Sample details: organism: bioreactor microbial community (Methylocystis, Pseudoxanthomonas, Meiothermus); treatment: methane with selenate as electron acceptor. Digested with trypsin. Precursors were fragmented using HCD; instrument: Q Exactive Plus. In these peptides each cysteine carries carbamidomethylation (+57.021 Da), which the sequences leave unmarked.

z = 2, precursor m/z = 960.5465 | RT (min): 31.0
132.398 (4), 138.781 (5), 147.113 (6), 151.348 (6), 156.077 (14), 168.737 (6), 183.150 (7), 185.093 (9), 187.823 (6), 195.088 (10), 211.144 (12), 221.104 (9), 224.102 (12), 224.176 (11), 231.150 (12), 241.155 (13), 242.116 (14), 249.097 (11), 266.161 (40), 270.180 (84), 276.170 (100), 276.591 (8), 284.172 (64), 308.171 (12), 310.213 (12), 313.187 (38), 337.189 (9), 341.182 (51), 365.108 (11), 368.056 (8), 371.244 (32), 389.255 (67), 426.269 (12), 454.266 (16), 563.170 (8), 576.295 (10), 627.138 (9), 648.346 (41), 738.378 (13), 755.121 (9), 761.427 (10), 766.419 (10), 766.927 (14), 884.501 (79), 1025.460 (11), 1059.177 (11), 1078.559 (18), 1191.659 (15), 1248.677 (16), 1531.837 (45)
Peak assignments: 147.113 y1, 183.150 internal LP-CO, 185.093 internal PS, 195.088 internal GH, 211.144 internal LP, 224.102 internal PSG-H2O, 242.116 internal PSG, 266.161 y2-H2O, 270.180 internal GVI, 276.170 b2, 284.172 y2, 308.171 internal IGH, 310.213 internal PIV, 341.182 internal PSGV, 371.244 b3-H2O, 389.255 b3, 426.269 internal KLPS, 454.266 internal PSGVI, 766.419 y14++, 766.927 y14++ isotope, 884.501 y7, 1191.659 y10, 1531.837 y14
Peptide: FKLPSGVIGHPIVYQHK
Chance of being right: 0.90
Chemical formula: C92H142N24O21
Calculated monoisotopic mass: 1919.0781 Da
Precursor error: +0.2 ppm
Explained intensity: 69%
Order not shown by the fragments: F1-K2, P4-V7, I8-H10, P11-Q15